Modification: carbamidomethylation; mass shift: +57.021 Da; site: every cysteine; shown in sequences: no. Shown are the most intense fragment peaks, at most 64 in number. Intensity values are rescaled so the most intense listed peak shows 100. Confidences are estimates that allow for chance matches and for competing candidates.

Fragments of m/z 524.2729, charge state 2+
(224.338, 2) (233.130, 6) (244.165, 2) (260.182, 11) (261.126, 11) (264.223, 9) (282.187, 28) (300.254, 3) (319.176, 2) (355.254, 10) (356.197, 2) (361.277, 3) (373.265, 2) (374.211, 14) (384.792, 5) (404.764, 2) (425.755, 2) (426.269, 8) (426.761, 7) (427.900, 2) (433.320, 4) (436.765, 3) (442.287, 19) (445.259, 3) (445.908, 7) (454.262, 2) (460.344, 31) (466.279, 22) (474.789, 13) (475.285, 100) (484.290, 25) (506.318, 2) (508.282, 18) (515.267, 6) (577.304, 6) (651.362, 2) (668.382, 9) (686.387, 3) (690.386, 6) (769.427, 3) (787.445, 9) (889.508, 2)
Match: R(+6.02)PLS(+79.97)PETR(+6.02)
Posterior probability: 0.99
PTMs: a heavy SILAC label on R1, phosphorylation on S4 and a heavy SILAC label on R8
Formula: C28[13C]12H71N14O16P
Intensity explained: 53%
Backbone bonds with an ion: 4 of 7
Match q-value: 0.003
Source protein: Rho GTPase-activating protein 23 (ARHGAP23, Q9P227)
Measured neutral mass: 1046.531 Da
Order not shown by the fragments: R1-P2, P5-E6, T7-R8
Annotated peaks: {"475.285": "parent-H3PO4^2", "282.187": "y2", "442.287": "b4-H3PO4", "508.282": "y4", "260.182": "b2", "355.254": "b3-H2O", "668.382": "b6-H3PO4", "787.445": "y7-H3PO4", "515.267": "parent-H2O^2", "690.386": "y6-H3PO4", "577.304": "y5-H3PO4", "769.427": "b7-H3PO4", "373.265": "b3"}

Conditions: Source species: Homo sapiens. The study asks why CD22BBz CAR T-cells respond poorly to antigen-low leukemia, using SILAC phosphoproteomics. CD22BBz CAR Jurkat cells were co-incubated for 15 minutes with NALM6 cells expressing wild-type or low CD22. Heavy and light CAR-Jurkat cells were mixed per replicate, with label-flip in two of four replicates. For digestion, trypsin was used. Peptides were fragmented with HCD and the spectra were recorded on Q Exactive HF-X.